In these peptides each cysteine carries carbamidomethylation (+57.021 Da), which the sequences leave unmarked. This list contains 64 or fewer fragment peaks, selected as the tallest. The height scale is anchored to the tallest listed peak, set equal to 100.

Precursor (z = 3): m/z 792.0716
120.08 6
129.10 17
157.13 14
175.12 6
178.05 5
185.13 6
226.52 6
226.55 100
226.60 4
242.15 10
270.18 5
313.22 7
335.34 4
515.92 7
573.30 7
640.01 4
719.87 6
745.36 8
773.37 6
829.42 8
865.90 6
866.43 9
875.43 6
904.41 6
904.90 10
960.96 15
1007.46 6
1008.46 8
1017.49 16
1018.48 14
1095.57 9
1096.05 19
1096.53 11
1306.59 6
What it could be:
  AIGVILFDREEIGSEGDAGAQAR (confidence 90%)
PTMs: none; Chemical formula: C101H164N30O36; Calculated mass: 2373.1925 Da; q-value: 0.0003; Protein's organism: Fervidobacterium changbaicum; Observed mass: 2373.193 Da
Matched peaks:
- 120.08: imm(F)
- 157.13: a2
- 175.12: y1
- 185.13: b2
- 242.15: b3
- 270.18: internal IGV
- 573.30: y6
- 745.36: y8
- 773.37: y15(2+)
- 904.41: y17(2+)
- 960.96: y18(2+)
- 1017.49: y19(2+)

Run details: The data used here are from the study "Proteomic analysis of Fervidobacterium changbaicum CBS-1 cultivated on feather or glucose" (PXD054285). The sample was prepared from Fervidobacterium changbaicum. Sample conditions: strain: CBS-1; genome: CP026721. Protease for the digest: trypsin. What were the spectra measured on? Orbitrap Exploris 480.